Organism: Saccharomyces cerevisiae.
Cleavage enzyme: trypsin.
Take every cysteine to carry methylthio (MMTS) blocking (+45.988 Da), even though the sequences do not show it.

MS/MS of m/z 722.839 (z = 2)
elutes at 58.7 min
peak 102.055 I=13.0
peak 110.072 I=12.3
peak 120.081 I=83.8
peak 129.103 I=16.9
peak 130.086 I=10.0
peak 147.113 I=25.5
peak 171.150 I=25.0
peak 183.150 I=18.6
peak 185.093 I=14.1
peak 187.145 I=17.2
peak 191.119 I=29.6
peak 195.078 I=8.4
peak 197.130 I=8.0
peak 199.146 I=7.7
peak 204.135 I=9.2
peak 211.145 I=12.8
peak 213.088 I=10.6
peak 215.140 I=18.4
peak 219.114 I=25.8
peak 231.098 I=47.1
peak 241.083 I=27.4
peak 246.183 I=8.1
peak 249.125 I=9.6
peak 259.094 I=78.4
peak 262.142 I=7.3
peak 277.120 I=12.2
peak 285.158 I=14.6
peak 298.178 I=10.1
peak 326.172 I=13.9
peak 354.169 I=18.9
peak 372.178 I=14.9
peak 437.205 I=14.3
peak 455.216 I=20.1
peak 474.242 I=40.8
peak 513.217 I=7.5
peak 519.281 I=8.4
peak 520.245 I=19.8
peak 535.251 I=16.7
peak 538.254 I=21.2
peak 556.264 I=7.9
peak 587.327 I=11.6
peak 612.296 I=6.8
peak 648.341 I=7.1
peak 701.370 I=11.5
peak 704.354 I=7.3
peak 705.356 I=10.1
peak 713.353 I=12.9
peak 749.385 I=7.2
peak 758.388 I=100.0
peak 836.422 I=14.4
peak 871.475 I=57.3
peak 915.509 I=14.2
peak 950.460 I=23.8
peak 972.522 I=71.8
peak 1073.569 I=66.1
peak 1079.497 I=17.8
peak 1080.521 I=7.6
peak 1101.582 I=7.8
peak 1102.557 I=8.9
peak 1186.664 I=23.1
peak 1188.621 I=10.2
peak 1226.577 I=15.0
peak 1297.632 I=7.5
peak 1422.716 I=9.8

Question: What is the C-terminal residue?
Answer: The residue is lysine (K).

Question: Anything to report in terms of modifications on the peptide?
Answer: The answer is no.

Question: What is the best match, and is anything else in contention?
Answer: FAFENSTISWDK
How sure: very strong, 99%

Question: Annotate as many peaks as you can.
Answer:
120.081 → Imm-F
191.119 → a2
219.114 → b2
147.113 → y1
950.460 → y8
1079.497 → y9
129.103 → y1-H2O
535.251 → y4
1226.577 → y10
836.422 → y7
102.055 → Imm-E
130.086 → y1-NH3
1297.632 → y11
262.142 → y2
749.385 → y6
648.341 → y5

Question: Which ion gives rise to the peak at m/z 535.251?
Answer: m/z 535.251 is due to y4, that is, the last 4 residues (SWDK), charge 1+.

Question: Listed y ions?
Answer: y1, y2, y4, y5, y6, y7, y8, y9, y10 and y11.

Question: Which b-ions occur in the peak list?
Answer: b2.